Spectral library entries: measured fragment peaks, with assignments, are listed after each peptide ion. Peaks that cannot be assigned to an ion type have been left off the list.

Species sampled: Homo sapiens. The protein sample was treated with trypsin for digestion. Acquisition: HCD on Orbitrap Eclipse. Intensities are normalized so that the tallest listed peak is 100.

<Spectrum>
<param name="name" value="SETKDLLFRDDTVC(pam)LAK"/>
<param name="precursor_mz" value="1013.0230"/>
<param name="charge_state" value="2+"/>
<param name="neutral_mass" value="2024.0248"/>
<mz_array>147.11 189.09 200.14 201.12 212.14 217.08 218.15 230.15 260.14 288.14 318.13 331.23 345.18 359.18 428.21 446.23 505.28 543.24 561.25 604.35 646.34 660.83 674.34 702.35 705.40 711.35 732.90 751.88 760.88 787.42 790.41 820.42 838.90 847.91 854.46 895.44 904.45 930.96 934.49 935.45 939.97 1004.02 1004.52 1090.59 1091.55 1205.62 1221.60 1238.62 1320.65 1334.68 1351.71 1393.70 1403.68 1421.69 1464.79 1492.77 1502.75 1520.76 1562.80 1579.82 1666.81 1694.81 1779.90 1807.89 1850.93 1878.93</mz_array>
<intensity_array>53 23 18 8 9 46 98 35 28 26 14 58 10 23 5 5 100 12 53 12 5 10 20 7 42 11 22 9 15 13 5 19 6 39 7 5 33 7 7 9 45 33 49 10 14 28 9 23 62 6 21 5 8 17 35 37 8 67 6 22 13 26 23 23 9 13</intensity_array>
<annotation>"y1" "a2" "y2-H2O" "y2-NH3" "internal-TK-H2O" "b2" "y2" "internal-TK" "internal-C(pam)L-CO" "internal-C(pam)L" "b3" "y3" "internal-TKD" "internal-C(pam)LA" "b4-H2O" "b4" "y4" "b5-H2O" "b5" "y5" "a6" "b11^2" "b6" "b12-H2O^2" "y6" "b12^2" "y12^2" "b13-H2O^2" "b13^2" "b7" "y13^2" "y7" "b14-H2O^2" "b14^2" "y14^2" "b15-H2O^2" "b15^2" "b16-H2O^2" "b8" "y8" "b16^2" "precursor-H2O^2" "precursor-NH3^2" "b9" "y9" "b10" "y10-NH3" "y10" "b11" "y11-NH3" "y11" "a12" "b12-H2O" "b12" "y12" "a13" "b13-H2O" "b13" "y13-NH3" "y13" "a14" "b14" "a15" "b15" "a16" "b16"</annotation>
</Spectrum>
Estimated confidence: highly likely